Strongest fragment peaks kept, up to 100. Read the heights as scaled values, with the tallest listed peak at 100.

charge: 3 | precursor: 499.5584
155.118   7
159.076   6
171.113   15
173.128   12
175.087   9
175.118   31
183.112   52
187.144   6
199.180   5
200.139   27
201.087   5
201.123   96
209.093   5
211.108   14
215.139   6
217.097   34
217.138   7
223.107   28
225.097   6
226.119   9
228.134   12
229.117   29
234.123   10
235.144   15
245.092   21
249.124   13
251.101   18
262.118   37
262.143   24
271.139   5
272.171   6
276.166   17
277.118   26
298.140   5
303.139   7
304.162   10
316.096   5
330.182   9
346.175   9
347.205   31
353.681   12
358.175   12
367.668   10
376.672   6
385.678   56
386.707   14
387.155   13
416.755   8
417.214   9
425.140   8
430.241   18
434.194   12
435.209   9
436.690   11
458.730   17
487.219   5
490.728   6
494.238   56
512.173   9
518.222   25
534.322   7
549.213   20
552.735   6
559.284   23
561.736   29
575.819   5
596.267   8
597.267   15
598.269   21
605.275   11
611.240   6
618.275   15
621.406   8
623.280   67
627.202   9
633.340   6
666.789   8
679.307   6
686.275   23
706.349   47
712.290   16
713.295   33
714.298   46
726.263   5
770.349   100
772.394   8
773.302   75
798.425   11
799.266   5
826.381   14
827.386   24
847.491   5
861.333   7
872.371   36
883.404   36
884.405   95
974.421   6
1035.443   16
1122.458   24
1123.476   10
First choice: FNLSYVSHDGDDK
Confidence: very high, 99%
Modified residues: none; Mass error: -3.0 ppm; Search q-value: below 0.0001; From protein: threonine--tRNA ligase (Tars1, G3HIQ0); Protein positions: 570-582; Organism: Cricetulus griseus; Neutral mass: 1495.653 Da
Ions assigned:
- 262.14: y2
- 434.19: y4
- 549.21: y5
- 686.28: y6
- 773.30: y7
- 387.16: y7++
- 872.37: y8
- 436.69: y8++
- 1035.44: y9
- 518.22: y9++
- 1122.46: y10
- 561.74: y10++
- 262.12: b2
- 618.28: b11++
- 552.74: y10-H2O++
- 245.09: b2-NH3
- 358.18: b3-NH3
- 706.35: b6-H2O
- 666.79: b12-H2O++
- 234.12: a2
- 347.21: a3
- 425.14: int HDGD

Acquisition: The biological material was derived from Cricetulus griseus. The protease used was trypsin. The spectra come from Orbitrap Eclipse, and fragmentation was by HCD.